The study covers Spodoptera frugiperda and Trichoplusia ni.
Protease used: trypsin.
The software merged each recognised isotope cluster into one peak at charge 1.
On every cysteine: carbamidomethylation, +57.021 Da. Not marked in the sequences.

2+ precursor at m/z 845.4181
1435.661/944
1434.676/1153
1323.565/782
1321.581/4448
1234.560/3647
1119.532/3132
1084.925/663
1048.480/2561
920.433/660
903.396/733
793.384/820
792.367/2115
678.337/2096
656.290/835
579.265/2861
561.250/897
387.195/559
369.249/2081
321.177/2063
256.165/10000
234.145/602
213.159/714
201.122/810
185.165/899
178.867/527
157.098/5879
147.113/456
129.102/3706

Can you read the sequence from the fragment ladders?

A neutral mass of 1688.822 Da follows from the precursor at m/z 845.4181 with charge 2+.

We read the y series from the C-terminus, starting from water plus a proton (19.018):
y1 147.113: +128.095 = K
y2 234.145: +87.032 = S
y3 321.177: +87.032 = S
y5 579.265: +258.088 = a mass that would fit E + E
y6 678.337: +99.072 = V
y7 792.367: +114.030 = N
y8 920.433: +128.066 = Q
y9 1048.480: +128.047 = Q
y10 1119.532: +71.052 = A
y11 1234.560: +115.028 = D
y12 1321.581: +87.021 = S
y13 1434.676: +113.095 = L/I
End of the y ladder to MH+: 255.15 = a gap consistent with R + V

b-ion series, N-terminus onward, starting at 1.007 (a proton):
b ion 157.098: +156.091 = a gap consistent with R, or G + V
b ion 256.165: +99.067 = V
b ion 369.249: +113.084 = L/I

Together the steps give <156.091>VLSDAQQNV<258.088>SSK, with each open stretch written as its mass. Each L may be isoleucine.

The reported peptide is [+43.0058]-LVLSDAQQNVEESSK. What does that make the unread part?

- [+43.0058]-L: calculated 156.090, observed 156.091
- EE: calculated 258.085, observed 258.088
Whole peptide: calculated 1688.822 Da, measured 1688.822.

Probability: 90%
Matched peaks: 129.102 (a1); 147.113 (y1); 157.098 (b1); 185.165 (internal-VL-CO); 201.122 (internal-LS); 213.159 (internal-VL); 234.145 (y2); 256.165 (b2); 321.177 (y3); 369.249 (b3); 561.250 (y5-H2O); 579.265 (y5); 678.337 (y6); 792.367 (y7); 903.396 (y8-NH3); 920.433 (y8); 1048.480 (y9); 1119.532 (y10); 1234.560 (y11); 1321.581 (y12); 1434.676 (y13)